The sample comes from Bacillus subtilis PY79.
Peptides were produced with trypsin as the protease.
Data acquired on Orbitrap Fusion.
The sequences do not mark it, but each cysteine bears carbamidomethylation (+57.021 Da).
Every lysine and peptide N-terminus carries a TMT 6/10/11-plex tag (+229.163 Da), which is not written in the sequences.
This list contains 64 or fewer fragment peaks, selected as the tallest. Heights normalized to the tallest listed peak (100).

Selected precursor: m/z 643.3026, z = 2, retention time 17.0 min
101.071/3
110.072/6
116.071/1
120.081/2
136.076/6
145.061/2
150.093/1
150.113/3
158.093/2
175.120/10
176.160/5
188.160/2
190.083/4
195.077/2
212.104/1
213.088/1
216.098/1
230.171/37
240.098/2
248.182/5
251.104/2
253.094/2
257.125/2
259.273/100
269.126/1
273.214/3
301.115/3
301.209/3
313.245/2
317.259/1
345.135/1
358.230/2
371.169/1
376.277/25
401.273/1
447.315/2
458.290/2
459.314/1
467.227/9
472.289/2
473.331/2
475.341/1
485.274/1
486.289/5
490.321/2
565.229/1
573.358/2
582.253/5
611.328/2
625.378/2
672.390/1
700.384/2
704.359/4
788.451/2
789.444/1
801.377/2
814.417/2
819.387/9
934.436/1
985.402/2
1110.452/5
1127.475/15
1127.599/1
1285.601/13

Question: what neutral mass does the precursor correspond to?
Applying (m/z − 1.00728) × 2 yields 1284.591 Da.

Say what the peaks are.
| m/z | ion |
|---|---|
| 175.120 | y1 |
| 467.227 | y3 |
| 582.253 | y4 |
| 985.402 | y7 |
| 301.209 | b1 |
| 358.230 | b2 |
| 486.289 | b3 |
| 704.359 | b4 |
| 819.387 | b5 |
| 158.093 | y1-NH3 |
| 565.229 | y4-NH3 |
| 801.377 | b5-H2O |
| 273.214 | a1 |
| 458.290 | a3 |
| 1285.601 | p |
| 101.071 | imm Q |
| 136.076 | imm Y |
| 230.171 | intact tag |

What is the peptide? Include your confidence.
{"AGQW(diox)DYER": 0.90}

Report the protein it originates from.
Uncharacterized protein YlbA (ylbA, O34743), residues 31 to 38.

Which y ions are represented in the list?
y1, y3, y4 and y7.

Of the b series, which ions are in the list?
b1, b2, b3, b4 and b5.